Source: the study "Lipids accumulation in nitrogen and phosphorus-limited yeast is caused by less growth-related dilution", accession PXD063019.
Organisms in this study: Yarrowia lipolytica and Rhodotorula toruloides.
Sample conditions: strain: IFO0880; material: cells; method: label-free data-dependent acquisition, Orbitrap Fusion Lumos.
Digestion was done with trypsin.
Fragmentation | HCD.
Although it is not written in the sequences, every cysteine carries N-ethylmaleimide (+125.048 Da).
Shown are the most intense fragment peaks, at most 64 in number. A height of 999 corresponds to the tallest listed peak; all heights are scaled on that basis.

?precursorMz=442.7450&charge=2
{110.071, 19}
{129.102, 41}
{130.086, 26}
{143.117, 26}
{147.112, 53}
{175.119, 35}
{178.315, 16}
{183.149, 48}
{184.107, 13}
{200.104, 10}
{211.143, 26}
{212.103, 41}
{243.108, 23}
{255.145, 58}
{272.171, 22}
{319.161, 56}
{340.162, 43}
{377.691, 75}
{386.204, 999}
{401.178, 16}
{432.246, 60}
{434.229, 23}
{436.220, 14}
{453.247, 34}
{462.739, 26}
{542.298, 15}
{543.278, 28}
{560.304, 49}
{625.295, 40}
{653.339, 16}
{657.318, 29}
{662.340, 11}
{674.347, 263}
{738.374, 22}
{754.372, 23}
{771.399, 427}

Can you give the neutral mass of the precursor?
The expression (m/z − 1.00728) × 2 evaluates to 883.475 Da.

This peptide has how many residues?
8 residues in total.

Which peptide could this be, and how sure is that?
LPNQLGDK [99%]

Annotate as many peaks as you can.
147.112 = y1, 319.161 = y3, 432.246 = y4, 560.304 = y5, 674.347 = y6, 771.399 = y7, 386.204 = y7²⁺, 211.143 = b2, 453.247 = b4, 738.374 = b7, 129.102 = y1-H2O, 130.086 = y1-NH3, 542.298 = y5-H2O, 543.278 = y5-NH3, 657.318 = y6-NH3, 754.372 = y7-NH3, 377.691 = y7-NH3²⁺, 436.220 = b4-NH3, 183.149 = a2, 434.229 = prec-NH3²⁺, 184.107 = PN-CO internal, 212.103 = PN internal, 243.108 = NQ internal, 340.162 = PNQ internal, 625.295 = PNQLGD internal

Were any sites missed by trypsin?
It has none.